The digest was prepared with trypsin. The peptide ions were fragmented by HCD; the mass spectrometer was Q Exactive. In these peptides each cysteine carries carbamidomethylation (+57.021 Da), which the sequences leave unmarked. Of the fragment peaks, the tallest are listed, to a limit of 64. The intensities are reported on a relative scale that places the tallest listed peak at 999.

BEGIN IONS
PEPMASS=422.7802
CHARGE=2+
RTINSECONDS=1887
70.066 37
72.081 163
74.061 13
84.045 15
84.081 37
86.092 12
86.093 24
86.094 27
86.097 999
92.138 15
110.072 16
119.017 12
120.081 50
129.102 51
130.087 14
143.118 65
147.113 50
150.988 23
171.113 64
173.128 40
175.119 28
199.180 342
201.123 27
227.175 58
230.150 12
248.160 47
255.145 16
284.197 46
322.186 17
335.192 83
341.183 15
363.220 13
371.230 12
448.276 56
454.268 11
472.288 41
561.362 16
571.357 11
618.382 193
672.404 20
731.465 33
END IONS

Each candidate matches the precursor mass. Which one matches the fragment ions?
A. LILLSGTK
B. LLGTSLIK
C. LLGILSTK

Candidate C.

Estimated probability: 99%
Ion assignments: 147.113 [y1] | 248.160 [y2] | 335.192 [y3] | 448.276 [y4] | 561.362 [y5] | 618.382 [y6] | 731.465 [y7] | 227.175 [b2] | 284.197 [b3] | 129.102 [y1-H2O] | 130.087 [y1-NH3] | 230.150 [y2-H2O] | 199.180 [a2] | 143.118 [int LG-CO] | 171.113 [int LG] | 173.128 [int LS-CO] | 201.123 [int LS] | 371.230 [int GILS] | 74.061 [imm T] | 84.081 [imm K-NH3] | 86.097 [imm L/I]